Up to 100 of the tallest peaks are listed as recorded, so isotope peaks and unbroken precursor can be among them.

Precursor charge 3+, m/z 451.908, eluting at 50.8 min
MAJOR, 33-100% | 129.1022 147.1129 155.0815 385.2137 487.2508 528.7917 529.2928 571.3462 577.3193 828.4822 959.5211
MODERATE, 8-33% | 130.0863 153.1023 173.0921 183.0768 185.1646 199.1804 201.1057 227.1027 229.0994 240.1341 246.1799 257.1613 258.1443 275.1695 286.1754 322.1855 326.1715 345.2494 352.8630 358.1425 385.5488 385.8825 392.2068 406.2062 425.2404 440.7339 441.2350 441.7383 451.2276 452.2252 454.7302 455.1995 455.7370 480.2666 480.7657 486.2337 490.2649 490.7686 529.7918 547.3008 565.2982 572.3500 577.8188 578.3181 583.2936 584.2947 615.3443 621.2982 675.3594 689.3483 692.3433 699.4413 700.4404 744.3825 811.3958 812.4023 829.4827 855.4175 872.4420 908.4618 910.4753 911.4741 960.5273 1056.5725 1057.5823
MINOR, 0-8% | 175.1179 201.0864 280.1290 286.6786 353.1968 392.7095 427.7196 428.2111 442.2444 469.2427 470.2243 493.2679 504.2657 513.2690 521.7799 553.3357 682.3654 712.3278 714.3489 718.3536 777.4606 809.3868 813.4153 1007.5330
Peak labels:
y1-H2O 129.1022
y1-NH3 130.0863
y1 147.1129
a2 173.0921
b2-H2O 183.0768
b2 201.0864
y2 246.1799
b3-H2O 280.1290
y5²⁺ 286.1754
y5²⁺ 13C 286.6786
PEV internal 326.1715
y3 345.2494
y9³⁺ 352.8630
y9³⁺ 13C 353.1968
PME internal 358.1425
y10³⁺ 385.2137
y10³⁺ 13C 385.5488
y10³⁺ 13C2 385.8825
PEVV internal 425.2404
y8²⁺ 480.2666
y8²⁺ 13C 480.7657
y9²⁺ 528.7917
y9²⁺ 13C 529.2928
y9²⁺ 13C2 529.7918
y5-H2O 553.3357
y5 571.3462
y5 13C 572.3500
y10²⁺ 577.3193
y10²⁺ 13C 577.8188
y10²⁺ 13C2 578.3181
PPMEK internal 583.2936
PPMEK internal 13C 584.2947
y6 699.4413
y6 13C 700.4404
y7 828.4822
y7 13C 829.4827
y8 959.5211
y8 13C 960.5273
y9 1056.5725
y9 13C 1057.5823
Call: EAPPMEKPEVVK
Probability: 99%
Modified residues: none; Formula: C60H100N14O19S; Matched intensity: 55%; Protein: Small ribosomal subunit protein uS19 (RPS15, P62841); Protein positions: 66-77; Species: Homo sapiens; Measured neutral mass: 1352.702 Da

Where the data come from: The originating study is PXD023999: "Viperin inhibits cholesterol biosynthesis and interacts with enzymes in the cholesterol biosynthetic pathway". Derived from Homo sapiens. Cleaved with trypsin. Tandem mass spectra were obtained on Orbitrap Fusion by means of HCD fragmentation.